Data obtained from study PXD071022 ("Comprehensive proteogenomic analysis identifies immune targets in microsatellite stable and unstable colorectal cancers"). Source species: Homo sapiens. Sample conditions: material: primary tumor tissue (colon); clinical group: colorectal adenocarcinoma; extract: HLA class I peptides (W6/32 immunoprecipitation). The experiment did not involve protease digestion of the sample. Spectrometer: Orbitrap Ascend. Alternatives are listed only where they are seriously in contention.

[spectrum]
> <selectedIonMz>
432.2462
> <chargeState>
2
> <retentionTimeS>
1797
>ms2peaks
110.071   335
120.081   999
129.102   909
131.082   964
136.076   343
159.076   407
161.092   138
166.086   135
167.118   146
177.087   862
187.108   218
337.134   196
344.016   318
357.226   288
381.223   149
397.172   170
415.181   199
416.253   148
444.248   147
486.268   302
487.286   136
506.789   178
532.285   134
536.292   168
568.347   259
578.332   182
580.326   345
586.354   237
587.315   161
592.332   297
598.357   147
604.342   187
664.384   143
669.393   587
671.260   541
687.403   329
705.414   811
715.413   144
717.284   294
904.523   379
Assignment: SALKSVTSA (prob. 0.99)
PTMs: none
Share of listed intensity explained: 39%
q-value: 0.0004
Observed mass: 862.478 Da
Order not shown by the fragments: S1-A2, K4-S5, S8-A9
Assignments: 177.087 (y2), 592.332 (y6), 705.414 (y7), 159.076 (b2), 487.286 (b5), 586.354 (b6), 687.403 (b7), 568.347 (b6-H2O), 669.393 (b7-H2O), 131.082 (a2), 416.253 (int(KSVT))